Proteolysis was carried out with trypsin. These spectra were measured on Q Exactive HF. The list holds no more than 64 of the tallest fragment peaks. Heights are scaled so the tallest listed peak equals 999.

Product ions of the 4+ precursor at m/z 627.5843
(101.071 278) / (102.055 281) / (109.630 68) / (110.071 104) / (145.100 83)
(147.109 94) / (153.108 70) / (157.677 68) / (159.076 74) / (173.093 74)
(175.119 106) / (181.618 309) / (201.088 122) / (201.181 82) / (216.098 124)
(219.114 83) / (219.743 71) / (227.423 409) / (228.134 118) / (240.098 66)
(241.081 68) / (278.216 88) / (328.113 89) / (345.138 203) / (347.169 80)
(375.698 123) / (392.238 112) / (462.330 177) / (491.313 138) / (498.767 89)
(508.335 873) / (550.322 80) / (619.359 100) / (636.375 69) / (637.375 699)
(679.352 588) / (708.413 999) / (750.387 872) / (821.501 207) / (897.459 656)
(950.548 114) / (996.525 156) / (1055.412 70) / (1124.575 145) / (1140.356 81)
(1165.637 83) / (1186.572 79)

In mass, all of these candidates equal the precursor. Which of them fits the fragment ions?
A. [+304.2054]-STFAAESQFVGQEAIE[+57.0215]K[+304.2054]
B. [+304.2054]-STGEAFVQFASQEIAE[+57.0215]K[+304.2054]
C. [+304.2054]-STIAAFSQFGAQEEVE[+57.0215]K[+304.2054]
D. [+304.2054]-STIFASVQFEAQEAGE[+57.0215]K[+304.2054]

B, i.e. [+304.2054]-STGEAFVQFASQEIAE[+57.0215]K[+304.2054]. Matched b and y ions per candidate: 4 for A, 12 for B, 2 for C and 2 for D.

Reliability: high, 90%
Interpreted peaks: 101.071 imm Q; 102.055 imm E; 159.076 internal TG; 173.093 internal EA-CO; 201.088 internal EA; 216.098 internal SQ; 228.134 internal VQ; 345.138 internal SQE; 347.169 internal QFA; 392.238 b1; 550.322 b3; 619.359 y2-H2O; 637.375 y2; 679.352 b4; 708.413 y3; 750.387 b5; 821.501 y4; 897.459 b6; 950.548 y5; 996.525 b7; 1124.575 b8; 1165.637 y7